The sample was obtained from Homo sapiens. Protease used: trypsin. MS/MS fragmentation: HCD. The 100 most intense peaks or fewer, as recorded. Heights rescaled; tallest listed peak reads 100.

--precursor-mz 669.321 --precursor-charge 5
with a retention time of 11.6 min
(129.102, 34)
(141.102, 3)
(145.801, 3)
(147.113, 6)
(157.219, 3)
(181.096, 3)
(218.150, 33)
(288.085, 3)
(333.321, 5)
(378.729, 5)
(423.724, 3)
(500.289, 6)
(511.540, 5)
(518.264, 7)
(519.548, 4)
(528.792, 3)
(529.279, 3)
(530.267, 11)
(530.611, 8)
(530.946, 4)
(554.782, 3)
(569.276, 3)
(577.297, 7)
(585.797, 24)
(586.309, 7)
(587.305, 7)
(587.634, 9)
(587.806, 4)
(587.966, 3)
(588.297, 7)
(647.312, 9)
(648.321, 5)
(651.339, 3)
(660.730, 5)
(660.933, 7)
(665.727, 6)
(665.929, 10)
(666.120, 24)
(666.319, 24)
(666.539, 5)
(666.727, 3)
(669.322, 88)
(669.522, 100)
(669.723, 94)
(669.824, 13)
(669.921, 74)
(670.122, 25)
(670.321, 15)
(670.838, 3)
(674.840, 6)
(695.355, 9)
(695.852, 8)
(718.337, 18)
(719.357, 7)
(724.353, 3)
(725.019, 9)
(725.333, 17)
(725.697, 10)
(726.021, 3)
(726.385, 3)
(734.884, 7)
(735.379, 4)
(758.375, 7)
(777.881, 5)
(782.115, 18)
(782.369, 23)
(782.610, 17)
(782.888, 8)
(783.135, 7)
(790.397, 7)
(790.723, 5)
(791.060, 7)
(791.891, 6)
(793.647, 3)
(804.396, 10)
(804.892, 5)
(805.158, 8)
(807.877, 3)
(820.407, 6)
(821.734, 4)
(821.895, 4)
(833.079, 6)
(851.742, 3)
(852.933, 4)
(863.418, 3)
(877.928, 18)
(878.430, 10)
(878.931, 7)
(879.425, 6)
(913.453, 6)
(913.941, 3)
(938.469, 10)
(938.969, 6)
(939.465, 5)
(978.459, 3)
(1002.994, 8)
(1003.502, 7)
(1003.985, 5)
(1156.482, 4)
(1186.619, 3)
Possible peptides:
- KGKADAGKEGNNPAEN(deam)GDAKTDQAQKAEGAGDAK, 0.80
Measured neutral mass: 3341.569 Da
Interpreted peaks: 129.10: y1-H2O; 218.15: y2; 585.80: b12 2+; 718.34: y8; 877.93: b18 2+; 530.27: y16 3+; 665.93: precursor-NH3 5+; 878.43: b18 2+ isotope; 587.63: y18 3+; 647.31: y7; 695.36: y14 2+; 725.02: y22 3+; 782.89: b16-H2O 2+; 695.85: y14 2+ isotope; 518.26: y6; 587.31: y12 2+; 577.30: b12-NH3 2+; 878.93: b18 2+ 2nd isotope; 820.41: b17 2+; 147.11: y1; 833.08: b25 3+; 879.43: b18 2+ 3rd isotope; 500.29: b5; 791.89: b16 2+; 665.73: precursor-H2O 5+; 378.73: b8 2+; 648.32: y7 isotope; 587.81: y12 2+ isotope; 528.79: b11 2+; 587.97: y18 3+ isotope; 288.09: N(deam)GD internal; 423.72: y9 2+